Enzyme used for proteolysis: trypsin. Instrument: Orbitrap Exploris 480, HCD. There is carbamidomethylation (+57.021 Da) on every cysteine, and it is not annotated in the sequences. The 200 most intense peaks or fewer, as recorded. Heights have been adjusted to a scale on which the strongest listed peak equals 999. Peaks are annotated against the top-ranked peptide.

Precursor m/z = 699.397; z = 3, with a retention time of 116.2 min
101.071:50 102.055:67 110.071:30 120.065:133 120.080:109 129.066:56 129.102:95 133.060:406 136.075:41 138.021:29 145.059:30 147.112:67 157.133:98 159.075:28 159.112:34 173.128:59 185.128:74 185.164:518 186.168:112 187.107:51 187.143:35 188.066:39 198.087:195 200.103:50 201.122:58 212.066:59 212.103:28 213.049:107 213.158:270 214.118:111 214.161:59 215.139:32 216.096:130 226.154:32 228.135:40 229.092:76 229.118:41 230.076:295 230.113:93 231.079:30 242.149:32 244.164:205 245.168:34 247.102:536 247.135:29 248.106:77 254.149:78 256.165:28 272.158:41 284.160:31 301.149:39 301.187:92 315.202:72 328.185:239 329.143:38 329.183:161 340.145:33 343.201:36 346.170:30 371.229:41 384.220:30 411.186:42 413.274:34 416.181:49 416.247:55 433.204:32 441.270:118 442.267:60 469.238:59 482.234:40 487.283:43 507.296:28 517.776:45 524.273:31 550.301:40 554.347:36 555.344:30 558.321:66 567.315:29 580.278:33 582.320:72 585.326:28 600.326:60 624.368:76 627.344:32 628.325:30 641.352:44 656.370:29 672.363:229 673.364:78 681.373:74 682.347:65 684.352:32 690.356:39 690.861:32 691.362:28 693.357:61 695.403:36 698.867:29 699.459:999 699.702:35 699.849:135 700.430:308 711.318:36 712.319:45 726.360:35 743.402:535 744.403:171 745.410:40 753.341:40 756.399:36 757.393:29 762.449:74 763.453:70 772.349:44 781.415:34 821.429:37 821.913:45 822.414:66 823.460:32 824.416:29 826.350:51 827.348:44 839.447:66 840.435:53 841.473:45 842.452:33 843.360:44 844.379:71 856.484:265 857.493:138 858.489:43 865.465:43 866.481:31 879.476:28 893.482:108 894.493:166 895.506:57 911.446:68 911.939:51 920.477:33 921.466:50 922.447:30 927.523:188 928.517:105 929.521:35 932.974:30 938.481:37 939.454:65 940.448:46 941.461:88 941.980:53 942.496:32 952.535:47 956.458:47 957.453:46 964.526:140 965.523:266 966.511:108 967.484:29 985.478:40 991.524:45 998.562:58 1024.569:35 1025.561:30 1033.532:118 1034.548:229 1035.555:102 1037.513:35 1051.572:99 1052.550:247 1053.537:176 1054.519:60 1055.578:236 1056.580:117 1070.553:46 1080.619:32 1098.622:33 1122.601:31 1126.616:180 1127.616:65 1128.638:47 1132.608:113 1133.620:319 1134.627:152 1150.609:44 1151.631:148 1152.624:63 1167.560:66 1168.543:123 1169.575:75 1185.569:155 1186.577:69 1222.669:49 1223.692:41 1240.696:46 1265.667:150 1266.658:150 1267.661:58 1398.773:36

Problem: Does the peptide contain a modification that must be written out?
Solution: The answer is no.

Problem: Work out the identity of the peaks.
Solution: 147.112: y1 +K, 244.164: y2 +P, 315.202: y3 +A, 416.247: y4 +T, 487.283: y5 +A, 558.321: y6 +A, 672.363: y7 +N, 743.402: y8 +A, 856.484: y9 +I, 927.523: y10 +A, 998.562: y11 +A, 1055.578: y12 +G, 1126.616: y13 +A, 145.059: b2 +GS, 216.096: b3 +A, 329.183: b4 +I, 600.326: b7 +GTI, 1098.622: b13, 1240.696: b15 +AA, 129.102: y1-H2O, 226.154: y2-H2O, 198.087: b3-H2O, 469.238: b6-H2O, 582.320: b7-H2O, 839.447: b10-H2O, 952.535: b11-H2O, 1151.631: b14-H2O, 1222.669: b15-H2O, 301.187: a4, 200.103: AGA internal, 242.149: AIG internal, 254.149: SAI-H2O internal, 256.165: AAI internal, 272.158: SAI internal, 371.229: GTIV internal, 245.168: y2 13C, 673.364: y7 13C, 744.403: y8 13C, 745.410: y8 13C2, 857.493: y9 13C, 858.489: y9 13C2, 1056.580: y12 13C, 1127.616: y13 13C, 1152.624: b14-H2O 13C

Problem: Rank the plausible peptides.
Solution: GSAIGTIVGTIAGAAIANAATAPK
How sure: very strong, 99%
Other possibilities: n/a
Apparently also in the isolation window: VLDLIAHMASVNN (2+), giving 133.060: y1, 213.158: b2, 247.102: y2, 328.185: b3, 346.170: y3, 433.204: y4, 441.270: b4, 762.449: b7, 893.482: b8, 956.458: y9, 964.526: b9